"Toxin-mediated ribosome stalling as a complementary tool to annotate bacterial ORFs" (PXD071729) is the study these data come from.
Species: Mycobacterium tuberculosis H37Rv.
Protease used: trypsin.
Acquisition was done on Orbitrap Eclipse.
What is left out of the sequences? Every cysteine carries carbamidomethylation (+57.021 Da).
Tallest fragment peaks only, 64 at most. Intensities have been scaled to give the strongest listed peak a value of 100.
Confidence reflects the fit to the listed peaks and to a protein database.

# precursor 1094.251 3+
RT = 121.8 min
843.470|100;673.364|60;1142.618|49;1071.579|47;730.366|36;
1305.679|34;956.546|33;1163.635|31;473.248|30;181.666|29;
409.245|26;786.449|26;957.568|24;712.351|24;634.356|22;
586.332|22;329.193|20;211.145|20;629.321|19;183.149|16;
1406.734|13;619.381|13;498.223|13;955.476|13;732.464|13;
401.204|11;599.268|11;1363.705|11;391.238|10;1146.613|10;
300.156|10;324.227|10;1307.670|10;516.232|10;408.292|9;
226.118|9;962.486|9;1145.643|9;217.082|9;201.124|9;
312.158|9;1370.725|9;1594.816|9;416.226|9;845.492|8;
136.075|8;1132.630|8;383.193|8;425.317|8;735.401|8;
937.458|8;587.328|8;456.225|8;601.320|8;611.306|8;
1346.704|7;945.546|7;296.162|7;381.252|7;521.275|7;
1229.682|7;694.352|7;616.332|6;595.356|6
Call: SELADLTPQPPTIPIISTTYADLGISLGSGPR - 99%
PTMs: none | From protein: Phenolphthiocerol/phthiocerol polyketide synthase subunit C (ppsC, P96202) | Protein positions: 775-806
Labelled peaks:
136.075 → immonium Y
183.149 → int. IP-CO
201.124 → int. IS
211.145 → int. IP
217.082 → b2
226.118 → int. PQ
296.162 → int. PPT
300.156 → int. LAD
312.158 → b3-H2O
324.227 → int. IPI
329.193 → y3
383.193 → b4-H2O
401.204 → b4
409.245 → int. PPTI
416.226 → y4
456.225 → y5-NH3
473.248 → y5
498.223 → b5-H2O
516.232 → b5
521.275 → int. PQPPT
586.332 → y6
601.320 → a6
611.306 → b6-H2O
619.381 → int. PPTIPI
629.321 → b6
634.356 → int. PQPPTI
673.364 → y7
712.351 → b7-H2O
730.366 → b7
786.449 → y8
843.470 → y9
937.458 → b9-H2O
955.476 → b9
956.546 → y10
1071.579 → y11
1142.618 → y12
1163.635 → y23++
1305.679 → y13
1363.705 → b13
1406.734 → y14
1594.816 → y16